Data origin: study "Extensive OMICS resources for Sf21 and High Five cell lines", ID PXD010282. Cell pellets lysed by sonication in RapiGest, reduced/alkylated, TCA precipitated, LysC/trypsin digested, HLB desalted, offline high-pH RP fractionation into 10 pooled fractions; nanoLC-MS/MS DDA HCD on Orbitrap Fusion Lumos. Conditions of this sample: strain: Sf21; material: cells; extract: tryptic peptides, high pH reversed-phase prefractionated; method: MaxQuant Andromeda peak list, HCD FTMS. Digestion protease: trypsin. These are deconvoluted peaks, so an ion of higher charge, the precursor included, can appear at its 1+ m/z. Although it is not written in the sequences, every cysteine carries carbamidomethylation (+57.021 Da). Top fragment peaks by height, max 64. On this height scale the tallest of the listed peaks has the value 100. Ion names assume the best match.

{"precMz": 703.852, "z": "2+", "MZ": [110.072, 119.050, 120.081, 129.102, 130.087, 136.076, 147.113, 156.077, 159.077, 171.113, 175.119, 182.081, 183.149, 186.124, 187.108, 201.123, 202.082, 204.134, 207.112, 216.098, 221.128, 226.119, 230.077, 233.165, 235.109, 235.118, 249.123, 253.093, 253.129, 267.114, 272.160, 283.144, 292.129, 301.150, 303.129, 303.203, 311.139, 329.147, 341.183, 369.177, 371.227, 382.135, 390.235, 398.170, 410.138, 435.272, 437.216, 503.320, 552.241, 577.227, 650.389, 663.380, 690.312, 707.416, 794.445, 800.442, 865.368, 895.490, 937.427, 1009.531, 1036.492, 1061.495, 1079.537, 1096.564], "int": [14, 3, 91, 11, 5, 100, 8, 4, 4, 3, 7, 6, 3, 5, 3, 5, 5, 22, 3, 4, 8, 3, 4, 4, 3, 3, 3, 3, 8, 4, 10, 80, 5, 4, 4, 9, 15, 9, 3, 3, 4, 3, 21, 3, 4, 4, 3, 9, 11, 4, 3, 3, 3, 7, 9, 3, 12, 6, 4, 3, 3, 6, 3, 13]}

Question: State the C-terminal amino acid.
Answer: That is lysine (K).

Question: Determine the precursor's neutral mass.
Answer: 1405.689 Da, calculated as (m/z − 1.00728) × 2.

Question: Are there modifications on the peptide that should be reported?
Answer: No, nothing to report.

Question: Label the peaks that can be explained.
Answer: 120.081 -> immonium F, 129.102 -> y1-H2O, 130.087 -> y1-NH3, 136.076 -> immonium Y, 147.113 -> y1, 186.124 -> y2-H2O, 187.108 -> y2-NH3, 201.123 -> LS internal, 202.082 -> SN internal, 204.134 -> y2, 207.112 -> FS-CO internal, 216.098 -> NT internal, 235.109 -> FS internal, 283.144 -> a2, 292.129 -> SGF internal, 303.129 -> SNT internal, 303.203 -> y3, 311.139 -> b2, 390.235 -> y4, 398.170 -> b3, 503.320 -> y5, 650.389 -> y6, 707.416 -> y7, 794.445 -> y8, 895.490 -> y9, 1009.531 -> y10, 1079.537 -> y11-NH3, 1096.564 -> y11

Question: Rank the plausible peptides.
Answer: YFSNTSGFLSVGK (very strong)

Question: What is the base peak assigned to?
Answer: m/z 136.076 is due to immonium Y, that is, the immonium ion of tyrosine.